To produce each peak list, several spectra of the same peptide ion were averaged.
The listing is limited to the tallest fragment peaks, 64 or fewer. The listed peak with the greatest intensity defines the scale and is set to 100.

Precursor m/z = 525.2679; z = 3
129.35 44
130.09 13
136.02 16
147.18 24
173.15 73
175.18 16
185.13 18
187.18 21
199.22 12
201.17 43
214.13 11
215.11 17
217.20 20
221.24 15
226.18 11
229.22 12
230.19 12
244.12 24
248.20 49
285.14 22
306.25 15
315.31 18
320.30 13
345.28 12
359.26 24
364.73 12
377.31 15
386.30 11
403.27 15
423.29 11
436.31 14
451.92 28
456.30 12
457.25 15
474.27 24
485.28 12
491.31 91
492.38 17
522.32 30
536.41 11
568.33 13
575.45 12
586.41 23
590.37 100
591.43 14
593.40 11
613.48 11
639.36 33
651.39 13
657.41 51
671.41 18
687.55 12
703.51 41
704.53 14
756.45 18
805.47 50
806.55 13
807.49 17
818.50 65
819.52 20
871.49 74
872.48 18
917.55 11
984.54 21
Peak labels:
- y1, 147.18
- a2, 173.15
- b2, 201.17
- y2, 248.20
- a3 or b6-H2O(2+), 320.30
- y3-H2O, 359.26
- y3, 377.31
- b8(2+), 436.31
- a4, 457.25
- y4-NH3, 474.27
- b4, 485.28
- y4, 491.31
- y4 iso1, 492.38
- b5-H2O, 568.33
- b5, 586.41
- y5, 590.37
- y5 iso1, 591.43
- b6-H2O, 639.36
- b6, 657.41
- y12(2+), 687.55
- y6, 703.51
- y6 iso1, 704.53
- b7, 756.45
- y7, 818.50
- y7 iso1, 819.52
- b8, 871.49
- b8 iso1, 872.48
- y8, 917.55
- b9, 984.54
ID: SLM[Oxidation]HTAVDLVNETK 0.99
Modified residues: oxidation on M3; Chemical formula: C66H112N18O24S; Matched intensity: 61%; Cleavages seen: 11 of 13

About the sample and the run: Sample organism: Zea mays. How were the ions fragmented? By HCD. Fragment tolerance: 0.5 m/z.